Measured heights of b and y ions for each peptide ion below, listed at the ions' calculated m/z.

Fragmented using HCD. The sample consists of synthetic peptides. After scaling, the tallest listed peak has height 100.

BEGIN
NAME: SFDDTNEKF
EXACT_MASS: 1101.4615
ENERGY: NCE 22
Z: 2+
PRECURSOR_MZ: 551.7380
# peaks
166.086,"9" <y_1>
235.108,"33" <b_2>
294.181,"6" <y_2>
350.135,"8" <b_3>
423.224,"2" <y_3>
434.688,"1" <y_7++>
465.162,"3" <b_4>
469.199,"2" <b_8++>
508.222,"8" <y_8++>
537.267,"3" <y_4>
566.209,"3" <b_5>
638.314,"6" <y_5>
753.341,"14" <y_6>
809.295,"5" <b_7>
868.368,"100" <y_7>
937.390,"5" <b_8>
1015.437,"2" <y_8>
END

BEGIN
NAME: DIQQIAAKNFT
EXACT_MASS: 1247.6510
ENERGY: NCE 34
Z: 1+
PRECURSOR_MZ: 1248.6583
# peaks
229.118,"23" <b_2>
267.134,"2" <y_2>
357.177,"72" <b_3>
381.177,"6" <y_3>
485.235,"100" <b_4>
509.272,"35" <y_4>
580.309,"25" <y_5>
598.320,"43" <b_5>
651.346,"23" <y_6>
669.357,"24" <b_6>
740.394,"14" <b_7>
764.430,"5" <y_7>
868.489,"1" <b_8>
892.489,"2" <y_8>
982.532,"15" <b_9>
1129.600,"8" <b_10>
END

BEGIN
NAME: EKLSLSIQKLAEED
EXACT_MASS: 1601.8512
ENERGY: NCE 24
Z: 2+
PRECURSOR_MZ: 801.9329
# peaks
134.045,"11" <y_1>
258.145,"19" <b_2>
263.087,"23" <y_2>
371.229,"54" <b_3>
392.130,"21" <y_3>
458.261,"17" <b_4>
463.167,"16" <y_4>
514.311,"1" <b_9++>
570.853,"3" <b_10++>
571.345,"24" <b_5>
576.251,"12" <y_5>
606.372,"12" <b_11++>
658.377,"10" <b_6>
670.893,"63" <b_12++>
673.364,"2" <y_12++>
704.346,"28" <y_6>
735.414,"100" <b_13++>
737.412,"16" <y_13++>
771.461,"18" <b_7>
832.405,"30" <y_7>
899.520,"18" <b_8>
945.489,"20" <y_8>
1027.615,"11" <b_9>
1032.521,"53" <y_9>
1140.699,"21" <b_10>
1145.605,"16" <y_10>
1211.736,"23" <b_11>
1232.637,"40" <y_11>
1340.778,"10" <b_12>
1345.721,"29" <y_12>
END

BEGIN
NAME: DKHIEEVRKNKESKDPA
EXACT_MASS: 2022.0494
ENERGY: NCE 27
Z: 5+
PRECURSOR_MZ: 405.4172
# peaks
187.108,"100" <y_2>
191.098,"28" <b_3++>
244.129,"19" <b_2>
302.135,"16" <y_3>
376.682,"23" <b_6++>
379.212,"44" <b_9+++>
381.188,"35" <b_3>
424.574,"81" <y_11+++>
459.925,"12" <b_11+++>
467.588,"23" <y_12+++>
510.602,"88" <y_13+++>
517.262,"37" <y_5>
531.950,"23" <b_13+++>
548.297,"35" <y_14+++>
574.648,"9" <b_14+++>
593.983,"12" <y_15+++>
612.990,"21" <b_15+++>
END

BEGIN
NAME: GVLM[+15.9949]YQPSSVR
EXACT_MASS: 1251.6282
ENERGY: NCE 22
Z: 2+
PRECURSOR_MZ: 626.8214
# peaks
157.097,"4" <b_2>
175.119,"5" <y_1>
270.181,"17" <b_3>
274.187,"3" <y_2>
361.219,"4" <y_3>
417.217,"26" <b_4>
448.251,"2" <y_4>
492.234,"21" <y_8++>
545.304,"100" <y_5>
548.776,"95" <y_9++>
580.280,"16" <b_5>
598.311,"3" <y_10++>
673.363,"29" <y_6>
708.339,"33" <b_6>
805.391,"2" <b_7>
836.426,"45" <y_7>
892.423,"2" <b_8>
983.461,"21" <y_8>
1078.524,"3" <b_10>
1096.546,"5" <y_9>
END